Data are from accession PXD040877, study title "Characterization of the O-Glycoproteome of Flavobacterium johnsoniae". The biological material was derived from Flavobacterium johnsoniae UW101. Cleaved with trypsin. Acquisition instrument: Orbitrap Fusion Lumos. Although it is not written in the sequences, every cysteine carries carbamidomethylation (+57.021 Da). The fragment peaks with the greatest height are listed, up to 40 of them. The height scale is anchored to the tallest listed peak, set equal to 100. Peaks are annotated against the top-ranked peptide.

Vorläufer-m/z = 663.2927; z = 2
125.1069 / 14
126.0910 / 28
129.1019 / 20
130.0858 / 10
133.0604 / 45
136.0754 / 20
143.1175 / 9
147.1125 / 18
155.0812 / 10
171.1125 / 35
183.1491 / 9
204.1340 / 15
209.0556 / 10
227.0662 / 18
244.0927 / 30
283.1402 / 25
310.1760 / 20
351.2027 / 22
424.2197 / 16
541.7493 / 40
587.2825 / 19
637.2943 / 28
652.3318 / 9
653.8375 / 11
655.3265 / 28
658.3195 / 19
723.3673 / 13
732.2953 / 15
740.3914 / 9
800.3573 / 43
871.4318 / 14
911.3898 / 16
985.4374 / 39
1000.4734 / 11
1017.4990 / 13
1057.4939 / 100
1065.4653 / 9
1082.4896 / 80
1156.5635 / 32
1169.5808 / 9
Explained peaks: y10 1082.4896, y7 800.3573, y10^2+ 541.7493, y9 985.4374, b2 244.0927, y6 637.2943, int(QPG) 283.1402, y3 351.2027, y1-18 129.1019, immonium Y 136.0754, y1 147.1125, b2-17 227.0662, y8-17 911.3898, y2 204.1340, int(PG) 155.0812, y1-17 130.0858, y10-17 1065.4653
Match: DQPGQYGNDFGK 99%
Modified residues: none
Mass error: +1.8 ppm
Share of listed intensity explained: 48%
Bond coverage: 7 of 11
From protein: Hypothetical lipoprotein (Fjoh_3186, A5FF13)
Residues: 164-175
Taxon: Flavobacterium johnsoniae
Neutral mass: 1324.571 Da
Order taken from the database: D1-Q2, G4-Q5, G7-D9